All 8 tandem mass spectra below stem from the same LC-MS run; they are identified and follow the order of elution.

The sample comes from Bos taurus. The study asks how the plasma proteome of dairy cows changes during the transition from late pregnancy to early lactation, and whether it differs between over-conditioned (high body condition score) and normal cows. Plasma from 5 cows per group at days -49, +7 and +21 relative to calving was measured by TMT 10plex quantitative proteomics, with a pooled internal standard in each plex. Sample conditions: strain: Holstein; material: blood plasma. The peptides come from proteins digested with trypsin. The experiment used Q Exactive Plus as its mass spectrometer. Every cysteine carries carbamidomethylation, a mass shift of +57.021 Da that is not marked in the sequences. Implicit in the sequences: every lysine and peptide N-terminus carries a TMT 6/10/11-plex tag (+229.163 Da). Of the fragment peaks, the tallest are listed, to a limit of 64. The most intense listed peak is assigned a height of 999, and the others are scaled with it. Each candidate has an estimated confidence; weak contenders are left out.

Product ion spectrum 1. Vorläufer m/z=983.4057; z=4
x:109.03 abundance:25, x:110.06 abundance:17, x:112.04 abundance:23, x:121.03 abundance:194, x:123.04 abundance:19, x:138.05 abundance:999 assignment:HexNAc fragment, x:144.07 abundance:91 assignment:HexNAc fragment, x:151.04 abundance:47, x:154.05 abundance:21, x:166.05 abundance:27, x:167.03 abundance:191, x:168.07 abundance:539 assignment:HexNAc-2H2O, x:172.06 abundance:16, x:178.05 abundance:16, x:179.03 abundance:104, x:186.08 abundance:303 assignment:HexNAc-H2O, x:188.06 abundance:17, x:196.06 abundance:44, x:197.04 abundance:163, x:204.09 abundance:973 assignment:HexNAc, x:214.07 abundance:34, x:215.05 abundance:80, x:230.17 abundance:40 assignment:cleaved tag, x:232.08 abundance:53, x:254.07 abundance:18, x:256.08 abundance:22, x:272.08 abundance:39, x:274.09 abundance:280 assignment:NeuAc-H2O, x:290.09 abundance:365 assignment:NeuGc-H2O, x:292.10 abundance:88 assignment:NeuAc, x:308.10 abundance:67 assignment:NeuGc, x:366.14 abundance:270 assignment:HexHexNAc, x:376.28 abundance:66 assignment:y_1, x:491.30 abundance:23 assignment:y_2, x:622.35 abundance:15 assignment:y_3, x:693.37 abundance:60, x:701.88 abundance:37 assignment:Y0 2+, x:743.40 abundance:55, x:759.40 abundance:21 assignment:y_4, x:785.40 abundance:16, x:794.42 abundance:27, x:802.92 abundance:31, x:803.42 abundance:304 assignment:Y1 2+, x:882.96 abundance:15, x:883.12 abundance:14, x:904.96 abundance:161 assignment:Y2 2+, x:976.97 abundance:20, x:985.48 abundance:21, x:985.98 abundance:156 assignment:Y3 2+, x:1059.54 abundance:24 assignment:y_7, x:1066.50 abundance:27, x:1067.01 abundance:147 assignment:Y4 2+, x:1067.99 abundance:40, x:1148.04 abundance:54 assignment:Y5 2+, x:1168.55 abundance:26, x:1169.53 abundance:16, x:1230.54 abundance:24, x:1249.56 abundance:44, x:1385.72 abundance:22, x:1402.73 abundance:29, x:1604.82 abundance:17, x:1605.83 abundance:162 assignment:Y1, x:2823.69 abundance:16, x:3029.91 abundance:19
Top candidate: N[Glycan:HexNAc4Hex5NeuAc1NeuGc2]ATQHMDK [probable, 90%]
Mods: an N-glycan of composition HexNAc4Hex5NeuAc1NeuGc2 on N1; Molecular formula: C148[13C]8H254N22[15N]2O89S; Matched intensity: 75%; Taxon: Bos taurus

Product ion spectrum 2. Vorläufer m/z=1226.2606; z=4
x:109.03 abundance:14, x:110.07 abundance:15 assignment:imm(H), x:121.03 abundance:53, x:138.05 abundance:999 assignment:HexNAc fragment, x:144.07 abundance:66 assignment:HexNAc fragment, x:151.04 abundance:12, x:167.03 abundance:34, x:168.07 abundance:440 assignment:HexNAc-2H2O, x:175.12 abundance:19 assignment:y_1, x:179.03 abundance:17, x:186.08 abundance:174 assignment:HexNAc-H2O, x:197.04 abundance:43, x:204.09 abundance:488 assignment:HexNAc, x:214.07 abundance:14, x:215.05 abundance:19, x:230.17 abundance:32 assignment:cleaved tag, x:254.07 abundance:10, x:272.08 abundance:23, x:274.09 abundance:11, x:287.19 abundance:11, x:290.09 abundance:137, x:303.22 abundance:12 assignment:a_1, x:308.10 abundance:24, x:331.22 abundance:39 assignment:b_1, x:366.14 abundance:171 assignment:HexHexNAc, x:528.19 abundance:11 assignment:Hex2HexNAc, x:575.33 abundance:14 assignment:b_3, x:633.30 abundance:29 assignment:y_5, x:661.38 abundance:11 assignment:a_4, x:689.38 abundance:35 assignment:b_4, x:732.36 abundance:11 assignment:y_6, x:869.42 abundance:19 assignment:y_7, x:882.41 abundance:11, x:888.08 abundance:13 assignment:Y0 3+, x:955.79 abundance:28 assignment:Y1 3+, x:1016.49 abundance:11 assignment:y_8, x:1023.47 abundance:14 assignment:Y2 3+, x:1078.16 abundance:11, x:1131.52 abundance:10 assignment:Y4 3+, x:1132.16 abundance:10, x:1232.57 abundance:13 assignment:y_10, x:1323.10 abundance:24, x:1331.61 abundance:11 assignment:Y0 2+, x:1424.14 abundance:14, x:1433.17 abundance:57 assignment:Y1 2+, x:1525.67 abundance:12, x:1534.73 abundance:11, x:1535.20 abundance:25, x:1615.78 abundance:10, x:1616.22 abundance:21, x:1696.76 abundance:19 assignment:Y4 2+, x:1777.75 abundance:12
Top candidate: TPFNPNHTYESEFHVSQNER plus an N-glycan near 2239 Da; its composition is open, taking the precursor as the M+1 isotope peak [probable, 90%]

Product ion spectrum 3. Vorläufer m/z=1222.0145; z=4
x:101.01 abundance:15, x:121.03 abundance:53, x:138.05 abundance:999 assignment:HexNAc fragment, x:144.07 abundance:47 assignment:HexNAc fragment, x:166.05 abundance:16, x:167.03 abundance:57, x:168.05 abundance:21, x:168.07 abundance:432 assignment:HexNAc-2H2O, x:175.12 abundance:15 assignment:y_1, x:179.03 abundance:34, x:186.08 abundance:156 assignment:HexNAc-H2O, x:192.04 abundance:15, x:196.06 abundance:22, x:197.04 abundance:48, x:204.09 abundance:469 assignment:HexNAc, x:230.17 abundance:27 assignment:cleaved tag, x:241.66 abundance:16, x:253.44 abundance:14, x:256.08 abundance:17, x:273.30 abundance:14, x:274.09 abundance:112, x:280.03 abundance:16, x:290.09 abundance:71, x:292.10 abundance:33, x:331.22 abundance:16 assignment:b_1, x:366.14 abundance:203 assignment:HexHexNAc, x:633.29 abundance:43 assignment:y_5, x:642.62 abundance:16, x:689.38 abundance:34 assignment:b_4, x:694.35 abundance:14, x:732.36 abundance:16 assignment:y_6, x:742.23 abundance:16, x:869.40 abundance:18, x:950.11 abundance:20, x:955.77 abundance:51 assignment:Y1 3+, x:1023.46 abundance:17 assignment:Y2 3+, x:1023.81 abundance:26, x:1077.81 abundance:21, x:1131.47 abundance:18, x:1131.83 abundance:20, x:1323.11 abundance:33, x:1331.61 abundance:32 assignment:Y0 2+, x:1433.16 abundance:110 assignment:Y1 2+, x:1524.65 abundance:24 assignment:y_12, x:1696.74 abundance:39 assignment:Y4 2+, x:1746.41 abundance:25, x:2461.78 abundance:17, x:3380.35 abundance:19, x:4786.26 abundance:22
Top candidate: TPFNPNHTYESEFHVSQNER carrying about 2223 Da of N-glycan of unsettled composition [probable, 90%]

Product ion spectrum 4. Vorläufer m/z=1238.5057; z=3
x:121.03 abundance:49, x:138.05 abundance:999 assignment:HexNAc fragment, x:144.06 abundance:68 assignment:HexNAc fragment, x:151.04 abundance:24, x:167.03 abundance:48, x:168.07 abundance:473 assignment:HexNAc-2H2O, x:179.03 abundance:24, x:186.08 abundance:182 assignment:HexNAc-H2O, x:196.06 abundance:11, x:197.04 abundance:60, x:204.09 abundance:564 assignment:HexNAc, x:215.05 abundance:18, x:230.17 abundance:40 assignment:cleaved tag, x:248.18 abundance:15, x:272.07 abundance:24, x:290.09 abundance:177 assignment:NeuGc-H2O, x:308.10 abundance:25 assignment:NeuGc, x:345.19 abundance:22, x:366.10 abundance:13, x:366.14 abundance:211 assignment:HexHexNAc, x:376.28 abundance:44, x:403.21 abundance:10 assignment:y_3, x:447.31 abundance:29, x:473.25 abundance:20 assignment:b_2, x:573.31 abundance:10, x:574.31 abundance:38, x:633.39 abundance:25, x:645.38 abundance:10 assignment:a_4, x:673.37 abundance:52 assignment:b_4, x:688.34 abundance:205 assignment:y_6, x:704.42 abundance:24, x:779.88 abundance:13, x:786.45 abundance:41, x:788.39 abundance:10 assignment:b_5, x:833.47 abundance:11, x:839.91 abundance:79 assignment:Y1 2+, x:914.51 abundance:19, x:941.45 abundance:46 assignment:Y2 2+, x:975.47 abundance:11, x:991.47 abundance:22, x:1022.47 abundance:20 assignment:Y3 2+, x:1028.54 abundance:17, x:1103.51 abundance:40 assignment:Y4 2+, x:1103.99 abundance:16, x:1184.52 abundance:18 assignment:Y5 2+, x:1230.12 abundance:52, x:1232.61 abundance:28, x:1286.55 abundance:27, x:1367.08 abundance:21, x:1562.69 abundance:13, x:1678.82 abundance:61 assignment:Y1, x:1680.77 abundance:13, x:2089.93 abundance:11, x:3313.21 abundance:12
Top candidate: EN[Glycan:HexNAc4Hex5NeuGc2]ISDPTSPMR at M+1 [probable, 90%]
Mods: an N-glycan of composition HexNAc4Hex5NeuGc2 on N2; Molecular formula: C142[13C]4H239N22[15N]O85S; Matched intensity: 80%; Taxon: Bos taurus

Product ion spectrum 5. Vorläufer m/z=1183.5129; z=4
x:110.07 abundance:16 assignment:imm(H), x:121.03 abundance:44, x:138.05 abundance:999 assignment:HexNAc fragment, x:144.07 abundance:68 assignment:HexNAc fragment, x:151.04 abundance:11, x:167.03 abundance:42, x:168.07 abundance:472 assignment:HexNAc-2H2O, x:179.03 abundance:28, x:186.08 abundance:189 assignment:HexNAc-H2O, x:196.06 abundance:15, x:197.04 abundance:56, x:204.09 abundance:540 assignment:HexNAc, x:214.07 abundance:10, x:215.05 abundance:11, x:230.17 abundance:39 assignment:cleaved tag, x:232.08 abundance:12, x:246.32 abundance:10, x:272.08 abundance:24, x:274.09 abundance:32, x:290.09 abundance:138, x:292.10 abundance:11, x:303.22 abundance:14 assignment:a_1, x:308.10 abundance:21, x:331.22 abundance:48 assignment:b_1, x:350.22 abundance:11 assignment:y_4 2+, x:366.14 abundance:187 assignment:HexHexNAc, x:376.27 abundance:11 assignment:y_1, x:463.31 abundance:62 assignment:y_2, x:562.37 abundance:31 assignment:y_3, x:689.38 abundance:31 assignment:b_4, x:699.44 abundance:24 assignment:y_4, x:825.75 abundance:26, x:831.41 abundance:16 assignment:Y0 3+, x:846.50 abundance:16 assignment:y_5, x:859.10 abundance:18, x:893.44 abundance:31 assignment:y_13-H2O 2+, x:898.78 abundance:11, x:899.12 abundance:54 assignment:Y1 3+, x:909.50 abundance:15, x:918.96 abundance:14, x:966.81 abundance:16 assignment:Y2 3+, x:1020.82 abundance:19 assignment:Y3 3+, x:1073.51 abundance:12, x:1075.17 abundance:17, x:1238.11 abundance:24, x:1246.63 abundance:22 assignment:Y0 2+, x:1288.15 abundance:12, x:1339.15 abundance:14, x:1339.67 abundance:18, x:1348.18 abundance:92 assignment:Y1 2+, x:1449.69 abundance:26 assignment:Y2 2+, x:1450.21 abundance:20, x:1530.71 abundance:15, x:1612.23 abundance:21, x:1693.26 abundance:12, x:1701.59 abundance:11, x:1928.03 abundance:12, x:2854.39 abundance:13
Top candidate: TPFNPNHTYESEFHVSK with an N-glycan of about 2239 Da, composition not settled [probable, 90%]

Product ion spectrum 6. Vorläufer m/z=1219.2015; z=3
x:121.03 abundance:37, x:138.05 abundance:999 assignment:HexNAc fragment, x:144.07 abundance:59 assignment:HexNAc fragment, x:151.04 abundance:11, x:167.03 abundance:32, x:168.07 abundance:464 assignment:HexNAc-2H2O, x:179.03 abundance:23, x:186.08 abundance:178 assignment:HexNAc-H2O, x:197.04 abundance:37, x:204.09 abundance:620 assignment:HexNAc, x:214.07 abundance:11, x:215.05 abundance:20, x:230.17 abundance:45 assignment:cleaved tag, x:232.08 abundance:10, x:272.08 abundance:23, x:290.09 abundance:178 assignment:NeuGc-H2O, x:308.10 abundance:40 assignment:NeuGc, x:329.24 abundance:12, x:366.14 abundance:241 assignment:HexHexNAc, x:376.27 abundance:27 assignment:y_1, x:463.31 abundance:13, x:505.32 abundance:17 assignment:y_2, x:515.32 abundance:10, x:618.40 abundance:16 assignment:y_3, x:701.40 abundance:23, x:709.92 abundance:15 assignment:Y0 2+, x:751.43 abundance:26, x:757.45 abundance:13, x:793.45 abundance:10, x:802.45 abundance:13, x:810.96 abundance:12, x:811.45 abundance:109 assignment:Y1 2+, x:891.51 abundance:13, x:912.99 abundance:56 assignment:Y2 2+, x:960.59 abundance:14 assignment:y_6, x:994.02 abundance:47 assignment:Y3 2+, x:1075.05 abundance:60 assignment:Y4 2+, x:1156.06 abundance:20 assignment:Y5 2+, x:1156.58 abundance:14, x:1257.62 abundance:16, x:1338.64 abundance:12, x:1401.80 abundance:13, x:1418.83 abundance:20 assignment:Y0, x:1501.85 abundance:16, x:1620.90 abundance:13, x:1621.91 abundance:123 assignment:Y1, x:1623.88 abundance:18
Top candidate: N[Glycan:HexNAc4Hex5NeuGc2]DTQILEK [probable, 90%]
Mods: an N-glycan of composition HexNAc4Hex5NeuGc2 on N1; Molecular formula: C140[13C]8H245N19[15N]2O83; Matched intensity: 88%

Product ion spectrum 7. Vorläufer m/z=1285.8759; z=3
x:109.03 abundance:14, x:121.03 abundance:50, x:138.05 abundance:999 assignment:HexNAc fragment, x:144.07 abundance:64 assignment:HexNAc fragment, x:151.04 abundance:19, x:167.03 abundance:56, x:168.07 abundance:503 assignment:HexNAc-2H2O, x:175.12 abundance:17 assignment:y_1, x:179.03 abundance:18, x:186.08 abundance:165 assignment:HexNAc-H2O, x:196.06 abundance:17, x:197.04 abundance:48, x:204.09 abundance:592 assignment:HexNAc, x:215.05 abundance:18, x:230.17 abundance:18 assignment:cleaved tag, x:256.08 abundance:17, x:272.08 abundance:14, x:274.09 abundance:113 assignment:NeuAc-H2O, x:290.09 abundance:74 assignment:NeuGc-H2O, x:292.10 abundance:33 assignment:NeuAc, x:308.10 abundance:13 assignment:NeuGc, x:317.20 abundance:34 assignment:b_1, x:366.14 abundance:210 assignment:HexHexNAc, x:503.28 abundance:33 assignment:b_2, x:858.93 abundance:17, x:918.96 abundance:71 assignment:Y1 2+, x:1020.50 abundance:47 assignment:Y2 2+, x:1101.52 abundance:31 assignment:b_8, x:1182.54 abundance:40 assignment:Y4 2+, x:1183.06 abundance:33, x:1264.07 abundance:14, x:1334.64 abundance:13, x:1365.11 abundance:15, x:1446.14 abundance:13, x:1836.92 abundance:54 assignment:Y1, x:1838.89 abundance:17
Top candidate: SWPAVGN[Glycan:HexNAc4Hex5NeuAc1NeuGc1]CSSAIR at M+1 [probable, 90%]
Mods: an N-glycan of composition HexNAc4Hex5NeuAc1NeuGc1 on N7; Molecular formula: C151[13C]4H249N26[15N]O83S; Matched intensity: 89%; Taxon: Bos taurus

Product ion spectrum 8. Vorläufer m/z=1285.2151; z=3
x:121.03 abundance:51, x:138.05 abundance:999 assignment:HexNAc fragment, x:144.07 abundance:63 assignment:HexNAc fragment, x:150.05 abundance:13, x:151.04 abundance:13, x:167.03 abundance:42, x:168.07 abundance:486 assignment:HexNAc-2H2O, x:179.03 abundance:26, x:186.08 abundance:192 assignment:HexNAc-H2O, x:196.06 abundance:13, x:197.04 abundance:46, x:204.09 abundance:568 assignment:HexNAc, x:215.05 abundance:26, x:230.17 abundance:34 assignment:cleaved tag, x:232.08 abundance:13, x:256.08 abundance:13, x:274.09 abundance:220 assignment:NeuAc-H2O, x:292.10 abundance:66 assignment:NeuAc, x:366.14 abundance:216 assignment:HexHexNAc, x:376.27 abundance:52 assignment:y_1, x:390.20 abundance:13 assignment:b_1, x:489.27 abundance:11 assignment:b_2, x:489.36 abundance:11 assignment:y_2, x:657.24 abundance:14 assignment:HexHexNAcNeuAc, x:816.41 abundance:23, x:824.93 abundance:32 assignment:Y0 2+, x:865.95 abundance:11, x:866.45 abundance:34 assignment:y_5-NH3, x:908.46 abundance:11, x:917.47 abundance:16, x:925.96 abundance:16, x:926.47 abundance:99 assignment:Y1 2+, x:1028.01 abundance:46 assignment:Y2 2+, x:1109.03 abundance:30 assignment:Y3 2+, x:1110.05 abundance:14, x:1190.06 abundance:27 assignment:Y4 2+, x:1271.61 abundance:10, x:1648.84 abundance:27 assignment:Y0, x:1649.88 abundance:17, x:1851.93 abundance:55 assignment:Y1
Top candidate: CVYN[Glycan:HexNAc4Hex5NeuAc2]CSFIK [probable, 90%]
Mods: an N-glycan of composition HexNAc4Hex5NeuAc2 on N4; Molecular formula: C152[13C]8H255N21[15N]2O80S2; Matched intensity: 90%